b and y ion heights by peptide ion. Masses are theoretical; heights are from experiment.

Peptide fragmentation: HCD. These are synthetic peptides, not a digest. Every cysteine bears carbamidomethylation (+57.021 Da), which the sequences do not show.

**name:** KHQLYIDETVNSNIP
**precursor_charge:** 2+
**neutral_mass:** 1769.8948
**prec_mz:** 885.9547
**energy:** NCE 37
ProductMz,abundance,Ion
116.071,0.776,y1
229.155,0.266,y2
266.161,0.575,b2
394.220,0.521,b3
449.743,0.309,b7++
507.304,0.521,b4
514.264,0.309,b8++
564.788,0.542,b9++
670.367,0.585,b5
714.859,0.213,b12++
783.451,0.745,b6
898.478,0.755,b7
1027.521,0.713,b8
1128.568,1.000,b9
1227.637,0.500,b10

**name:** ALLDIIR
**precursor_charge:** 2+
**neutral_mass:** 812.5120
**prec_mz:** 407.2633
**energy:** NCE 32
ProductMz,abundance,Ion
175.119,0.160,y1
185.128,0.220,b2
288.203,0.050,y2
401.287,0.380,y3
516.314,0.530,y4
629.398,1.000,y5
742.482,0.040,y6

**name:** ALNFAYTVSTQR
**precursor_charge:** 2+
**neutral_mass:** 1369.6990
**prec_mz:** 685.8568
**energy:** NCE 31
ProductMz,abundance,Ion
175.119,0.120,y1
185.128,0.170,b2
299.171,0.290,b3
303.178,0.020,y2
404.225,0.040,y3
446.240,0.090,b4
491.257,0.250,y4
517.277,0.030,b5
590.326,0.210,y5
691.373,0.560,y6
854.437,1.000,y7
925.474,0.760,y8
1072.542,0.330,y9
1186.585,0.190,y10

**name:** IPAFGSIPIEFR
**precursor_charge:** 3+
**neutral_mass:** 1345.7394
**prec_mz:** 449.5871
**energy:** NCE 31
ProductMz,abundance,Ion
175.119,0.150,y1
211.144,0.180,b2
282.181,0.080,b3
322.187,0.500,y2
331.187,0.980,y5++
429.250,0.070,b4
451.230,0.940,y3
486.271,0.010,b5
564.314,0.840,y4
573.303,0.040,b6
661.367,1.000,y5
686.387,0.130,b7
918.504,0.010,y8
1136.610,0.010,y10

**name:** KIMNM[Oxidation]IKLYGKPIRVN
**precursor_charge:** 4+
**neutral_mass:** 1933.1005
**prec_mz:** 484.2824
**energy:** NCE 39
ProductMz,abundance,Ion
133.061,0.321,y1
242.186,0.071,b2
299.687,0.357,y5++
388.230,0.143,y3
473.777,0.036,y8++
487.270,0.036,b4
501.314,0.304,y4
530.319,0.036,y9++
594.367,0.071,y10++
598.367,1.000,y5
634.305,0.018,b5
724.426,0.036,y12++
726.462,0.018,y6
747.389,0.071,b6
781.448,0.018,y13++
783.484,0.107,y7
946.547,0.089,y8
1059.631,0.036,y9
1187.726,0.018,y10

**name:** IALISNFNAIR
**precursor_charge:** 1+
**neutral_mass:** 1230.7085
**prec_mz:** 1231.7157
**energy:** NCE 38
ProductMz,abundance,Ion
175.119,0.860,y1
185.128,0.960,b2
288.203,0.100,y2
298.213,1.000,b3
359.240,0.140,y3
411.297,0.120,b4
473.283,0.110,y4
498.329,0.060,b5
612.372,0.050,b6
620.352,0.110,y5
734.394,0.080,y6
759.440,0.080,b7
821.426,0.070,y7
934.510,0.050,y8
944.520,0.050,b9

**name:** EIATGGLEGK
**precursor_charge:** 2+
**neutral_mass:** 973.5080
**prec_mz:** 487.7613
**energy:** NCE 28
ProductMz,abundance,Ion
147.113,0.510,y1
204.134,0.280,y2
243.134,0.170,b2
314.171,0.050,b3
331.179,0.090,y7++
333.177,0.090,y3
366.698,0.050,y8++
446.261,0.040,y4
503.282,0.160,y5
560.304,0.850,y6
661.352,0.570,y7
732.389,1.000,y8